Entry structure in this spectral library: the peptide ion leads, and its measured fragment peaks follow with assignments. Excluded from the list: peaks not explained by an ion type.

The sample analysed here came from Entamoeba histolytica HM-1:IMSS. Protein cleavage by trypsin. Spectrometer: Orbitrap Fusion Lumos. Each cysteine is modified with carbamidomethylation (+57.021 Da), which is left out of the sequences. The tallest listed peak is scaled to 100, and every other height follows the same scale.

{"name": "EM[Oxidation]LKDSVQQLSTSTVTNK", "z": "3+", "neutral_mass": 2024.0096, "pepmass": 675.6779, "msms": [[173.128, 43, "LS-CO internal"], [201.124, 36, "LS internal"], [228.135, 6, "VQ internal"], [242.150, 8, "QL internal"], [257.125, 8, "QQ internal"], [259.074, 16, "b2-H2O"], [261.156, 16, "y2"], [277.086, 12, "b2"], [329.182, 25, "QLS internal"], [345.177, 6, "y3-NH3"], [362.203, 34, "y3"], [372.162, 9, "b3-H2O"], [390.172, 7, "b3"], [430.231, 8, "KDSV internal"], [461.272, 11, "y4"], [465.224, 7, "b8-H2O 2+"], [474.230, 8, "b8 2+"], [538.259, 12, "b9 2+"], [562.320, 11, "y5"], [615.281, 7, "b5-H2O"], [649.352, 28, "y6"], [702.312, 22, "b6-H2O"], [720.324, 6, "b6"], [750.398, 36, "y7"], [801.381, 33, "b7-H2O"], [819.396, 18, "b7"], [837.430, 100, "y8"], [929.436, 10, "b8-H2O"], [947.449, 17, "b8"], [950.514, 38, "y9"], [1057.494, 7, "b9-H2O"], [1061.549, 9, "y10-NH3"], [1075.499, 9, "b9"], [1078.574, 11, "y10"]]}
Est. probability: 99%

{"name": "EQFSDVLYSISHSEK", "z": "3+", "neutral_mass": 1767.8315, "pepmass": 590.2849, "msms": [[240.098, 48, "b2-H2O"], [258.107, 13, "b2"], [258.144, 19, "y2-H2O"], [276.155, 18, "y2"], [363.186, 13, "y3"], [475.731, 13, "y8 2+"], [500.243, 15, "y4"], [587.277, 32, "y5"], [682.837, 13, "y12 2+"], [700.361, 19, "y6"], [787.393, 64, "y7"], [950.456, 100, "y8"], [1063.543, 35, "y9"]]}
Est. probability: 99%